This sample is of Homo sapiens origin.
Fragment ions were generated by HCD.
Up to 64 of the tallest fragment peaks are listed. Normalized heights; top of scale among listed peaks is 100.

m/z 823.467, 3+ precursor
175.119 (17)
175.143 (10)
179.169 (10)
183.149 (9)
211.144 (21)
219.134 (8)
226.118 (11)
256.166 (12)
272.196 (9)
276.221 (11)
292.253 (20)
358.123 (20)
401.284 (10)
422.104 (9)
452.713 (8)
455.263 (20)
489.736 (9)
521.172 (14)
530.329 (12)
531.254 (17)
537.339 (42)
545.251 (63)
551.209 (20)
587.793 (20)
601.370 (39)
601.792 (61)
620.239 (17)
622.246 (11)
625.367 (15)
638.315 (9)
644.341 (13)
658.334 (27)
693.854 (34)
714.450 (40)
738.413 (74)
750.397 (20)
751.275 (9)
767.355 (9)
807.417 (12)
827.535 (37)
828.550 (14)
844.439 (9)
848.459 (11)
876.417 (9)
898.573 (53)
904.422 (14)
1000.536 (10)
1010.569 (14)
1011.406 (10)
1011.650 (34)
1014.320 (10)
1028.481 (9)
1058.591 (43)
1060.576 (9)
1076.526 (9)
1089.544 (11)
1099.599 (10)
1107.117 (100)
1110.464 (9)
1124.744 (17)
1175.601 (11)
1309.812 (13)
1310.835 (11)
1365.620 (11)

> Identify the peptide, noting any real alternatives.
#1 AALPPSVQEEHGQLLALLAELLR | secure

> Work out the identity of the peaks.
175.119: y1 | 256.166: b3 | 401.284: y3 | 530.329: y4 | 601.370: y5 | 638.315: internal-PPSVQE | 714.450: y6 | 738.413: y20^3 | 827.535: y7 | 898.573: y8 | 1011.650: y9 | 1058.591: y19^2 | 1107.117: y20^2 | 1124.744: y10 | 1309.812: y12